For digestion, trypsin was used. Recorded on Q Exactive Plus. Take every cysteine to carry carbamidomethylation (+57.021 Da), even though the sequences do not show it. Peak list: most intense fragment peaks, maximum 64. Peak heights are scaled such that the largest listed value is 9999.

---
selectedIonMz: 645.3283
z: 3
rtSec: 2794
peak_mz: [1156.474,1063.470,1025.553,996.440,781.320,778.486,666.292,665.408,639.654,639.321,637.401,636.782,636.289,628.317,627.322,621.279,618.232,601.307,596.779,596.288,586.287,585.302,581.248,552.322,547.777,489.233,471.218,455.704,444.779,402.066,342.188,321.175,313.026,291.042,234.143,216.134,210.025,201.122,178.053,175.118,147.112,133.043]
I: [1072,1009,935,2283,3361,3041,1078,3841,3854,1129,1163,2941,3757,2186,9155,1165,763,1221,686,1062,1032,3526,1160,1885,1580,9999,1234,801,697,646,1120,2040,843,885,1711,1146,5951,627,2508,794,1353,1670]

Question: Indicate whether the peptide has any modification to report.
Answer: No, there is none to report.

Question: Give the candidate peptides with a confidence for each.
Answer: QGRPIILCSKDDTESSK (very high, 99%)

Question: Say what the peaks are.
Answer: 133.043 (imm. C(cam)) | 147.112 (y1) | 216.134 (y2-H2O) | 234.143 (y2) | 321.175 (y3) | 342.188 (b3) | 552.322 (b5) | 639.321 (p-H2O+++) | 639.654 (p-NH3+++) | 665.408 (b6) | 666.292 (y6) | 778.486 (b7) | 781.320 (y7) | 996.440 (y9) | 1025.553 (b9) | 1156.474 (y10)

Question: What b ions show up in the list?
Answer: b3, b5, b6, b7 and b9.